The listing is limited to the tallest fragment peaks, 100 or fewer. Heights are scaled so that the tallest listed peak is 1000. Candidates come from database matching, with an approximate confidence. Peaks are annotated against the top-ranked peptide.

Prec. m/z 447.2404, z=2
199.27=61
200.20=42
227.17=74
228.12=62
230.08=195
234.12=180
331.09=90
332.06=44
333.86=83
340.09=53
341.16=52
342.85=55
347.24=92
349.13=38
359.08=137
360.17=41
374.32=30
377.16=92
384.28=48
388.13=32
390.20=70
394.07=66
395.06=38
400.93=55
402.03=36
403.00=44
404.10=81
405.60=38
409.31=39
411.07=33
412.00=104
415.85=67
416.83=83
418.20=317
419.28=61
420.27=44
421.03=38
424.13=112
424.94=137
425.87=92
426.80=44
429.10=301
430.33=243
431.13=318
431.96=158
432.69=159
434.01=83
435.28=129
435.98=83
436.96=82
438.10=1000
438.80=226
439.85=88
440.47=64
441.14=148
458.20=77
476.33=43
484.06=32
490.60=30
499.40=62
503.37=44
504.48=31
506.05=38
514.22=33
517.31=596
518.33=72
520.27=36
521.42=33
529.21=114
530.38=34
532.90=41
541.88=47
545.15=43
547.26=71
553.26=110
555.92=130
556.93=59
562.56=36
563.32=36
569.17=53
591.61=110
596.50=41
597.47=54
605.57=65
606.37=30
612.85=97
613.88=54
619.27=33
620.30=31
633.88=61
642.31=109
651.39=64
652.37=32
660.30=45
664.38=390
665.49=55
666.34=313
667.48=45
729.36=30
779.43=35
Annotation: 234.12 (y2 +SK) | 347.24 (y3 +L) | 418.20 (y4 +A) | 517.31 (y5 +V) | 664.38 (y6 +F) | 230.08 (b2 +D(cam)G) | 377.16 (b3 +F) | 547.26 (b5 +VA) | 660.30 (b6 +L) | 359.08 (b3-H2O) | 458.20 (b4-H2O) | 529.21 (b5-H2O) | 642.31 (b6-H2O) | 729.36 (b7-H2O) | 349.13 (a3) | 438.10 (p-H2O++) | 360.17 (b3-H2O iso1) | 419.28 (y4 iso1) | 518.33 (y5 iso1) | 530.38 (b5-H2O iso1) | 665.49 (y6 iso1)
Sequence: D(cam)GFVALSK
Probability correct: 0.35
Close rivals: (cam)-DGFVALSK (0.20)
Too few site-determining ions to place the modification firmly.

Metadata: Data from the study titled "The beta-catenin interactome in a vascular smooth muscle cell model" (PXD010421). Sample origin: Rattus norvegicus. Sample details: strain: A10 (ATCC CRL-1476); material: aortic vascular smooth muscle cells; medium: high glucose DMEM with 10% fetal bovine serum; treatment: rabbit serum control pull-down; extract: immunoprecipitate eluate. Digestion of the proteins employed trypsin. Recorded with CID fragmentation (instrument: LTQ Orbitrap Elite). Low-resolution MS/MS; allow 0.5 m/z on fragment masses.